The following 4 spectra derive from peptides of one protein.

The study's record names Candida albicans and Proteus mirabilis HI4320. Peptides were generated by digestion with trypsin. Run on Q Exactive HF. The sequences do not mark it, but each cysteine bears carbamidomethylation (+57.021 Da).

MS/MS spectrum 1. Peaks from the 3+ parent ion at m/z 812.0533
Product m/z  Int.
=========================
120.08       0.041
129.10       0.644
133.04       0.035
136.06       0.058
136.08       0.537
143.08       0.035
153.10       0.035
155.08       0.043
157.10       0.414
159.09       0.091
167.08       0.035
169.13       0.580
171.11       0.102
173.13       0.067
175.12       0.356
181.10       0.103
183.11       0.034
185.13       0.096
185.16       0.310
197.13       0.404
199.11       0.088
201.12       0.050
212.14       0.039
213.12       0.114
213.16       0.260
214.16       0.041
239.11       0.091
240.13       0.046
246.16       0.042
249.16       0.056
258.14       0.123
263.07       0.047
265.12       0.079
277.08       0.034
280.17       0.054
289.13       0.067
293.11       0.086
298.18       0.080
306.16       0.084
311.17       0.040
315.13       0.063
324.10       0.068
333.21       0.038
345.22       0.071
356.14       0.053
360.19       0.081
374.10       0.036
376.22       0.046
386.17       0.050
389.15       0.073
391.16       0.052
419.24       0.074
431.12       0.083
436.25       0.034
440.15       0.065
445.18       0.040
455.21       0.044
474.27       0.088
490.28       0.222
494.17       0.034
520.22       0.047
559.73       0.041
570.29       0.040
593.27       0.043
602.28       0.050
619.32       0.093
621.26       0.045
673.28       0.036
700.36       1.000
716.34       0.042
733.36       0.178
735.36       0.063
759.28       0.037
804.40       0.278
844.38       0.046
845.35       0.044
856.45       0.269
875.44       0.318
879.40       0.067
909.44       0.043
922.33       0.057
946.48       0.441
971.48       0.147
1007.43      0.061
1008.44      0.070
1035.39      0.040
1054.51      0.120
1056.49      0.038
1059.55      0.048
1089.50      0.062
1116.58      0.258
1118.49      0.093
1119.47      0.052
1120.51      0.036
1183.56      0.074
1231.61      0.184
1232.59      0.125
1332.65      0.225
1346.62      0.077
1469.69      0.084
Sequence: GVTPVYCSTHTDGIAAANEAIMR
Confidence in the match: 99%
Alternative assignments: none
What each peak is: 129.10 [a2] | 133.04 [imm. C(cam)] | 136.08 [imm. Y] | 143.08 [int AA] | 157.10 [b2] | 169.13 [int PV-CO] | 171.11 [int GI] | 173.13 [int VT-CO] | 175.12 [y1] | 181.10 [int TP-H2O] | 183.11 [int VT-H2O] | 185.13 [int IA] | 197.13 [int PV] | 199.11 [int TP] | 201.12 [int VT] | 239.11 [int TH] | 240.13 [b3-H2O] | 258.14 [b3] | 280.17 [int VTP-H2O] | 289.13 [y2-NH3] | 298.18 [int VTP] | 306.16 [y2] | 315.13 [int ANE] | 324.10 [int YC] | 360.19 [int PVY] | 386.17 [int AANE] | 419.24 [y3] | 436.25 [b5-H2O] | 490.28 [y4] | 520.22 [int PVYC] | 593.27 [b11-H2O++] | 602.28 [b11++] | 619.32 [y5] | 716.34 [y6-NH3] | 733.36 [y6] | 735.36 [y14++] | 804.40 [y7] | 875.44 [y8] | 946.48 [y9] | 1008.44 [b20++] | 1056.49 [b21-NH3++] | 1059.55 [y10] | 1116.58 [y11] | 1231.61 [y12] | 1332.65 [y13] | 1469.69 [y14]
Likely interfering peptide: VLYEM[Oxidation]DGVPEEVAR [z=2] - 213.16 [b2] | 246.16 [y2] | 345.22 [y3] | 376.22 [b3] | 474.27 [y4] | 700.36 [y6] | 856.45 [y8] | 971.48 [y9]

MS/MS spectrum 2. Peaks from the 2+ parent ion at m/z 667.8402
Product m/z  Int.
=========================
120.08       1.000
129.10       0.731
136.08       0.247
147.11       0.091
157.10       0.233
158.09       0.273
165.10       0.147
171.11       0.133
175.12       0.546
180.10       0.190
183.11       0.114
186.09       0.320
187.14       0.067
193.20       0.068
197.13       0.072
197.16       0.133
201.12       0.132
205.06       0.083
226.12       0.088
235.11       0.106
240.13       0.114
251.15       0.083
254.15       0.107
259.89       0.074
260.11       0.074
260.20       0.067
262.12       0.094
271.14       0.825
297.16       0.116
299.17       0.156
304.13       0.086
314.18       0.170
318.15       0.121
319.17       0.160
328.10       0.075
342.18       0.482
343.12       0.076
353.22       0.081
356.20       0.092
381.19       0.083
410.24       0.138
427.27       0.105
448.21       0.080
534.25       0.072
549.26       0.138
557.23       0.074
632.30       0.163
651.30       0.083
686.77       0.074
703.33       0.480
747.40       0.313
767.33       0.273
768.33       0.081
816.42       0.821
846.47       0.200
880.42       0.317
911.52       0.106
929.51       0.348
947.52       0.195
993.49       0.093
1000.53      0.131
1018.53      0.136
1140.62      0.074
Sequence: GVNAIIAM[Oxidation]TESGR
Confidence in the match: 99%
Alternative assignments: none
What each peak is: 129.10 [a2] | 157.10 [b2] | 158.09 [y1-NH3] | 175.12 [y1] | 271.14 [b3] | 299.17 [int NAI] | 314.18 [a4] | 319.17 [y3] | 342.18 [b4] | 448.21 [y4] | 549.26 [y5] | 632.30 [y6-CH4SO] | 703.33 [y7-CH4SO] | 767.33 [y7] | 816.42 [y8-CH4SO] | 880.42 [y8] | 929.51 [y9-CH4SO]

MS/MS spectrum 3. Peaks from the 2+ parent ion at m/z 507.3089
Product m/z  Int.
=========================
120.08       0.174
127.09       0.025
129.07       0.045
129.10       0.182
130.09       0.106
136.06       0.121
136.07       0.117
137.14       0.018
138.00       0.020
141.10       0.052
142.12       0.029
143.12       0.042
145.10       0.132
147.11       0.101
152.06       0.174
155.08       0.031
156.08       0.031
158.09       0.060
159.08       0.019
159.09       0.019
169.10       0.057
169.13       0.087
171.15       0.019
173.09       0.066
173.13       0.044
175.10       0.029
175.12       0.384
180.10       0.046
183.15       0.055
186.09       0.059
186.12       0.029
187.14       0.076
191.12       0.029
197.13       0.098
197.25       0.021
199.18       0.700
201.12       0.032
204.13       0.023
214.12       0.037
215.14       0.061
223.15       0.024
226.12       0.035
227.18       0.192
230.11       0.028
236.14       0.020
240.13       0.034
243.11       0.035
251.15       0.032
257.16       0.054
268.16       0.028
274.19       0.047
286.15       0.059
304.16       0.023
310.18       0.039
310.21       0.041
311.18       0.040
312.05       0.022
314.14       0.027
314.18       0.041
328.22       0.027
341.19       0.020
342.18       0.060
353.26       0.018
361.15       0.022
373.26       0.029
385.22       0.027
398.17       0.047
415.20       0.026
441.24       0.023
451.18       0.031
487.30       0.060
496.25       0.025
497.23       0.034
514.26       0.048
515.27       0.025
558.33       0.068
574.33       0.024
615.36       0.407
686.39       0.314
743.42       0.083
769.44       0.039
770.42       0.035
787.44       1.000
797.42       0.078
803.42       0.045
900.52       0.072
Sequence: IITAGANVVR
Confidence in the match: 99%
Alternative assignments: none
What each peak is: 129.07 [int AG] | 145.10 [int TA-CO] | 155.08 [int TA-H2O] | 158.09 [y1-NH3] | 173.09 [int TA] | 175.12 [y1] | 186.09 [int AN] | 186.12 [int NV-CO] | 187.14 [int IT-CO] | 197.13 [int IT-H2O] | 199.18 [a2] | 214.12 [int NV] | 215.14 [int IT] | 227.18 [b2] | 230.11 [int TAG] | 243.11 [int GAN] | 257.16 [y2-NH3] | 274.19 [y2] | 310.21 [b3-H2O] | 314.14 [int AGAN] | 328.22 [b3] | 342.18 [int GANV] | 373.26 [y3] | 385.22 [y8-H2O++] | 487.30 [y4] | 558.33 [y5] | 615.36 [y6] | 686.39 [y7] | 769.44 [y8-H2O] | 770.42 [y8-NH3] | 787.44 [y8] | 900.52 [y9]

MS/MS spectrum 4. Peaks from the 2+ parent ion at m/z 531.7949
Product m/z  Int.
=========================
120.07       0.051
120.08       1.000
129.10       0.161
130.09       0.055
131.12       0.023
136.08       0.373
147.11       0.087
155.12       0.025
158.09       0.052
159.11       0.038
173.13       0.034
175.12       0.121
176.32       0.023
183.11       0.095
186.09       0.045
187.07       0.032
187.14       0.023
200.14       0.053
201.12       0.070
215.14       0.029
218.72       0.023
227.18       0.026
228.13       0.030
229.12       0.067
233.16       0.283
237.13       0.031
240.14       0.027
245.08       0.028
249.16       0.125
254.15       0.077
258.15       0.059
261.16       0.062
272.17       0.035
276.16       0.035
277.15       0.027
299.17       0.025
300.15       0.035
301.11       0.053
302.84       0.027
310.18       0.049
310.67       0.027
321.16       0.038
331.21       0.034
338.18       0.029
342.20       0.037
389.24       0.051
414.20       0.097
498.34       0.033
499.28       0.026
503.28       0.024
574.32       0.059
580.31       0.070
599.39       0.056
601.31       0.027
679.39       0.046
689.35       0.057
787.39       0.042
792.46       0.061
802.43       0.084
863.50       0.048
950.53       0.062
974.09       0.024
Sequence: FLLDANLEK
Confidence in the match: 99%
Alternative assignments: none
What each peak is: 120.08 [imm. F] | 129.10 [y1-H2O] | 130.09 [y1-NH3] | 147.11 [y1] | 158.09 [int AN-CO] | 186.09 [int AN] | 187.07 [int DA] | 200.14 [int NL-CO] | 227.18 [int LL] | 228.13 [int NL] | 229.12 [int LD] | 233.16 [a2] | 258.15 [y2-H2O] | 261.16 [b2] | 276.16 [y2] | 300.15 [int LDA] | 301.11 [int DAN] | 342.20 [int LLD] | 389.24 [y3] | 414.20 [int LDAN] | 503.28 [y4] | 574.32 [y5] | 689.35 [y6] | 802.43 [y7]
Likely interfering peptide: LSALVEIYR [z=2] - 175.12 [y1] | 201.12 [b2] | 338.18 [y2] | 580.31 [y4] | 792.46 [y6] | 863.50 [y7] | 950.53 [y8]

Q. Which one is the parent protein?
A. Pyruvate kinase (pykA, B4EVU2, Proteus mirabilis).

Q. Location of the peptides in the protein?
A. IITAGANVVR (27-36), FLLDANLEK (94-102), GVNAIIAMTESGR (378-390), GVTPVYCSTHTDGIAAANEAIMR (422-444).

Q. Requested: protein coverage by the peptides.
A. 55 of its 480 residues (11%).